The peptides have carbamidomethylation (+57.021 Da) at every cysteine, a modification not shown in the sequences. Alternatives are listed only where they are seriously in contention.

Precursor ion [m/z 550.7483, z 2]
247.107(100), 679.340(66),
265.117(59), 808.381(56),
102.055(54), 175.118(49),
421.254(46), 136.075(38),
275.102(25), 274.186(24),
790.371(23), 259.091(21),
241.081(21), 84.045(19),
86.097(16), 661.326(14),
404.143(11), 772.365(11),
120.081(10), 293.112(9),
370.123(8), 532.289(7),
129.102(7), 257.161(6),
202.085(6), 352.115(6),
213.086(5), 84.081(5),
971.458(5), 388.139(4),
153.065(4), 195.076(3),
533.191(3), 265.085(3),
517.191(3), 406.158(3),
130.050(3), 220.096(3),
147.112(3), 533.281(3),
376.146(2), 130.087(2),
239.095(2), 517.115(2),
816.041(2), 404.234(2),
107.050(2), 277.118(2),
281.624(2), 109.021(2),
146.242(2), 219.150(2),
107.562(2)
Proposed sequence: EYEEEFVR
Match confidence: very strong
Calculated monoisotopic mass: 1099.4822 Da | Mass error: -0.1 ppm | Share of listed intensity explained: 72% | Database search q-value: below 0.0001 | Species: Bacillus atrophaeus
Marked peaks:
* 679.340 = y5
* 265.117 = a2
* 808.381 = y6
* 102.055 = a1
* 175.118 = y1
* 421.254 = y3
* 136.075 = imm Y
* 275.102 = b2-H2O
* 274.186 = y2
* 790.371 = y6-H2O
* 259.091 = EE internal
* 241.081 = EE-H2O internal
* 84.045 = imm E-H2O
* 661.326 = y5-H2O
* 404.143 = b3-H2O
* 120.081 = imm F
* 293.112 = b2
* 532.289 = y4-H2O
* 257.161 = y2-NH3
* 533.191 = b4-H2O
* 406.158 = EEF internal
* 277.118 = EF internal

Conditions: Sample organism: Bacillus atrophaeus ATCC 9372. Proteins were proteolysed with trypsin. These spectra were measured on Q Exactive HF.